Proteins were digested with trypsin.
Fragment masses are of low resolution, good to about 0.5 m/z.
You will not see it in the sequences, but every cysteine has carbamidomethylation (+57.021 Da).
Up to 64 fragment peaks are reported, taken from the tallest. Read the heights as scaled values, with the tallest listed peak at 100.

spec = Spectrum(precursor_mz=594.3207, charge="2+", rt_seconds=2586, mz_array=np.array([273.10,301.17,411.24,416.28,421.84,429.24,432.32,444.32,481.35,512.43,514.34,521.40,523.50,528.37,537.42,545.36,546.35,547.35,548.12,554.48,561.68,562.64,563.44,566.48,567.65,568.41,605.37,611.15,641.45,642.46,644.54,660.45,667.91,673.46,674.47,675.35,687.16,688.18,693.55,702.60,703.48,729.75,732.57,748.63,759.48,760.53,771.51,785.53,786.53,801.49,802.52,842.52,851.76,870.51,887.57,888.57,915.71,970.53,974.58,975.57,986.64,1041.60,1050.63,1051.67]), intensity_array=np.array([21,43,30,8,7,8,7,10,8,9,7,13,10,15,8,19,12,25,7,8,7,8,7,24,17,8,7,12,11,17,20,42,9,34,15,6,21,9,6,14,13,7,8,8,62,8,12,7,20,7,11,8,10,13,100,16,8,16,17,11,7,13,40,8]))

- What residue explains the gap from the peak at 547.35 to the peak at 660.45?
  The residue matching the gap of 113.10 is leucine or isoleucine (L/I), residue mass 113.08.

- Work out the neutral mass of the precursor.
  It comes to 1186.627 Da, via (m/z − 1.00728) × 2.

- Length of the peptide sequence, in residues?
  10 residues in total.

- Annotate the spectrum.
  416.28 y4 | 547.35 y5 | 660.45 y6 | 759.48 y7 | 887.57 y8 | 444.32 y8(2+) | 1050.63 y9 | 301.17 b2 | 429.24 b3 | 528.37 b4 | 641.45 b5 | 870.51 y8-NH3 | 411.24 b3-H2O | 273.10 a2 | 760.53 y7 13C | 888.57 y8 13C | 1051.67 y9 13C

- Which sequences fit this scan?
  HYQVLMAGLR
Reliability: very high, 99%

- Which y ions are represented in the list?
  y4, y5, y6, y7, y8 and y9.

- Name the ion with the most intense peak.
  The identity of the m/z 887.57 peak is y8: the last 8 residues (QVLMAGLR), charge 1+.

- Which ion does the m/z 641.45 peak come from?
  That's b5 at m/z 641.45, in other words the first 5 residues (HYQVL), charge 1+.

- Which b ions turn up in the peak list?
  b2, b3, b4 and b5.